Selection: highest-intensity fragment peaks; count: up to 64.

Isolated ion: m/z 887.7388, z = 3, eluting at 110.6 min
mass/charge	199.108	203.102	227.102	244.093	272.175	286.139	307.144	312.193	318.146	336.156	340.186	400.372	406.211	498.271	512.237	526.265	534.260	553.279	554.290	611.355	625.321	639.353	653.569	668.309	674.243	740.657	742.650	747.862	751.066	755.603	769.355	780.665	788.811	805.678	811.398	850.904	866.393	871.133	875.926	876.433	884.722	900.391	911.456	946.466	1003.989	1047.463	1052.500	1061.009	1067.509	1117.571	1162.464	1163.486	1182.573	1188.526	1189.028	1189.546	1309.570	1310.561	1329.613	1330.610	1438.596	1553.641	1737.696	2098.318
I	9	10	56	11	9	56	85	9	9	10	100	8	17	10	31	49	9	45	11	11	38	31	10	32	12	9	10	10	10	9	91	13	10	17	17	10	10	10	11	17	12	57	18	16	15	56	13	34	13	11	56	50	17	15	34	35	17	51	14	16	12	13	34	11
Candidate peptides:
  (carb)-ELPELWLGQNEFDFMTDFVC(cam)K (prob. 99%)
Modified residues: carbamylation on the N-terminus and carbamidomethylation on C20
Chemical formula: C121H173N27O37S2
Theoretical neutral mass: 2660.1927 Da
Mass error: +0.7 ppm
Explained intensity: 53%
Protein: Cbp/p300-interacting transactivator 2 (CITED2, Q99967)
Residues: 242-262
Protein's organism: Homo sapiens
Measured neutral mass: 2660.195 Da
Residues whose order the peaks leave open: E1-L2, P3-E4, G8-N10, F12-D13, C20-K21
Annotation: b2 286.139; y2 307.144; int(LPE) 340.186; y3 406.211; b4 512.237; int(PELW) 526.265; y4 553.279; b5 625.321; int(PELWL) 639.353; y5 668.309; y6 769.355; b6 811.398; y7 900.391; y8 1047.463; y19^2 1188.526; y19^2 isotope 1189.028; y10 1309.570; y11 1438.596; y14 1737.696

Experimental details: Biological source: Homo sapiens. The sample: strain: U2OS; extract: His10-SUMO-2 conjugate purification (denaturing). Proteins were subjected to digestion with trypsin. Precursor fragmentation: HCD.